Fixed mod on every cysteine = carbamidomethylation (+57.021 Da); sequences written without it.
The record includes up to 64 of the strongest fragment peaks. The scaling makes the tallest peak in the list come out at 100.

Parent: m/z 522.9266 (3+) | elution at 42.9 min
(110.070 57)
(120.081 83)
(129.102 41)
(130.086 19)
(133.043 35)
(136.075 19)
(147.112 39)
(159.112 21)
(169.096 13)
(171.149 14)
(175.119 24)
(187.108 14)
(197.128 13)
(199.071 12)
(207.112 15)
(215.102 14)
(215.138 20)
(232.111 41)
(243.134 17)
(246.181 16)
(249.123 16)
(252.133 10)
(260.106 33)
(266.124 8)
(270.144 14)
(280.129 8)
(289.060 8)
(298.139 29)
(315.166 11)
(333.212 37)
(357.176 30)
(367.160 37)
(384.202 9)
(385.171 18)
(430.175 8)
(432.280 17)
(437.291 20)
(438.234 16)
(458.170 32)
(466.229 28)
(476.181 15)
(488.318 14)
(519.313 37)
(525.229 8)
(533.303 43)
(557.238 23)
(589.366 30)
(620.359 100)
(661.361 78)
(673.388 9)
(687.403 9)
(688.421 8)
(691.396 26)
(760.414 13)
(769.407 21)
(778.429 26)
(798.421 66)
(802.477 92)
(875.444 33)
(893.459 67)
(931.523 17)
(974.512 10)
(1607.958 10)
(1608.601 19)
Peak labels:
* 129.102 = y1-H2O
* 130.086 = y1-NH3
* 133.043 = immonium C(cam)
* 147.112 = y1
* 199.071 = b2-H2O
* 246.181 = y2
* 298.139 = b3-H2O
* 333.212 = y3
* 432.280 = y4
* 458.170 = b4-H2O
* 476.181 = b4
* 519.313 = y5
* 557.238 = b5-H2O
* 620.359 = y6
* 673.388 = y7-H2O
* 691.396 = y7
* 760.414 = y8-H2O
* 778.429 = y8
* 875.444 = y9-H2O
* 893.459 = y9
* 974.512 = y10-H2O
Leading candidate: ESVCVVDSATSVSVK (prob. 99%)
Theoretical neutral mass: 1565.7607 Da
Error: -1.7 ppm
Order taken from the database: E1-C4
Probably mixed in: LENVTTVLR (2+, m/z 522.81): y1 175.119, b2 243.134, b3 357.176, y4 488.318, y5 589.366, y7 802.477, y8 931.523

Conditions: Sampled organism(s): Schistosoma mansoni. Sample details: material: esophageal fragment of adult worm; time: adult, 45 days after mouse infection. The digestion used trypsin. The experiment used Q Exactive HF as its mass spectrometer.